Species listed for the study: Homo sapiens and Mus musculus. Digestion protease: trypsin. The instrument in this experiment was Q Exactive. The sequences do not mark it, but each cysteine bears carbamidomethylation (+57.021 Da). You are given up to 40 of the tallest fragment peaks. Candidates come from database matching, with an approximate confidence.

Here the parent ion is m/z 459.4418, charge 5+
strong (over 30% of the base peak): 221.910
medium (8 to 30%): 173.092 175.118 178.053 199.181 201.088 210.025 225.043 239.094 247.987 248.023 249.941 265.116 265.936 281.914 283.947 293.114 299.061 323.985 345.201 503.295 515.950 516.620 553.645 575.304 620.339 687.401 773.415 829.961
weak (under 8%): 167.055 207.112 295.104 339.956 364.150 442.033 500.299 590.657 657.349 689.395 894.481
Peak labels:
y1: 175.118
y6++: 345.201
int AYE: 364.150
y4: 503.295
y14+++: 515.950
y15+++: 553.645
y17+++: 620.339
y12++: 687.401
y6: 689.395
y14++: 773.415
y15++: 829.961
y16++: 894.481
Potential peptides: {"AAYEAELGDARKTLDSVAKER": "90%"}
Mods: none
Matched intensity: 28%
Cleavages seen: 8 of 20
Neutral mass: 2292.173 Da
Stretches of unproven order: A1-E4, G8-D9, A10-D15, S16-V17, A18-E20